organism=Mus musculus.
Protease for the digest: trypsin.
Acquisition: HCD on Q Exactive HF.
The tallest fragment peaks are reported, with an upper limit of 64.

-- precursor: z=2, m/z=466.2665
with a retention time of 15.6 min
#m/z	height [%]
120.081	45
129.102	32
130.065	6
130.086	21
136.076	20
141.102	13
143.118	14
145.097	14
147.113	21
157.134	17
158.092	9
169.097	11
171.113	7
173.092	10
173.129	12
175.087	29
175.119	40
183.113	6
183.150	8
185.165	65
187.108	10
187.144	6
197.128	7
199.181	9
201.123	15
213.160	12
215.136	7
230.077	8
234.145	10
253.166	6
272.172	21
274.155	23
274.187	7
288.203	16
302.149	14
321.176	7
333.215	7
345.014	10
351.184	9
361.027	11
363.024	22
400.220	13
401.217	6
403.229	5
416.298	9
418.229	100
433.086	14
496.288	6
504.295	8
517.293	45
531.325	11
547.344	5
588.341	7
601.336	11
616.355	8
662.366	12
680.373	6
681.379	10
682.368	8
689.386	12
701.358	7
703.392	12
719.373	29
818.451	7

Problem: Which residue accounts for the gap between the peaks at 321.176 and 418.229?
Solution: The gap equals 97.053 and corresponds to proline (P), which has a residue mass of 97.053.

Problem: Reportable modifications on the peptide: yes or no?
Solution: Yes, record oxidation on W3.

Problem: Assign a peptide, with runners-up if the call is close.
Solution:
  LVW[Oxidation]VPSSK [0.90]

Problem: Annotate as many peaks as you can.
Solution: 147.113 -> y1, 234.145 -> y2, 321.176 -> y3, 418.229 -> y4, 517.293 -> y5, 719.373 -> y6, 213.160 -> b2, 129.102 -> y1-H2O, 130.086 -> y1-NH3, 400.220 -> y4-H2O, 701.358 -> y6-H2O, 351.184 -> y6-H2O 2+, 496.288 -> b4-H2O, 680.373 -> b6-H2O, 185.165 -> a2, 401.217 -> int(VW[Oxidation]V)

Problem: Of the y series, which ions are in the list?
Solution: y1, y2, y3, y4, y5 and y6.

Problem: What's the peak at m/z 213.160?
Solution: m/z 213.160 = b2; the first 2 residues (LV), charge 1+.

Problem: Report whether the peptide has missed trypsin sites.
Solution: Zero missed sites.

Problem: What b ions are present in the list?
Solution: b2.